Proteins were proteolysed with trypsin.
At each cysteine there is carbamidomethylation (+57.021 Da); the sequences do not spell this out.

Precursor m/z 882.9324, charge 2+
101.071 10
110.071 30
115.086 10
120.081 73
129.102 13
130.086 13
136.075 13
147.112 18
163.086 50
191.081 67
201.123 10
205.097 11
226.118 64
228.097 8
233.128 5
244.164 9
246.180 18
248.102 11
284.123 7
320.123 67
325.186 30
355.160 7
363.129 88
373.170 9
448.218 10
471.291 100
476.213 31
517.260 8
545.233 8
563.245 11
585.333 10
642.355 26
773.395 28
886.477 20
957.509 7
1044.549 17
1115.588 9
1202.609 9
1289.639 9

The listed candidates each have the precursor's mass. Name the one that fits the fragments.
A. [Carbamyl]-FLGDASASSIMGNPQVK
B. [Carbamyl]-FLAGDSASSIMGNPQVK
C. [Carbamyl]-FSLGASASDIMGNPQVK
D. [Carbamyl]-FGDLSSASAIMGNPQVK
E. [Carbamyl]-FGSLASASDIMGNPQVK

Best fit: D
Totals of matched b and y ions: 10 for A, 8 for B, 9 for C, 17 for D and 10 for E.

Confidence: very likely
Ion assignments: 471.291 [y4], 363.129 [b3], 120.081 [immonium F], 191.081 [b1], 226.118 [internal PQ], 163.086 [a1], 476.213 [b4], 325.186 [internal PQV], 773.395 [y7], 642.355 [y6], 886.477 [y8], 246.180 [y2], 147.112 [y1], 1044.549 [y10], 129.102 [y1-H2O], 130.086 [y1-NH3], 563.245 [b5], 248.102 [b2], 201.123 [internal LS], 101.071 [immonium Q], 585.333 [y5], 448.218 [a4], 373.170 [internal GDLS], 1289.639 [y13], 1115.588 [y11], 1202.609 [y12], 545.233 [b5-H2O], 957.509 [y9]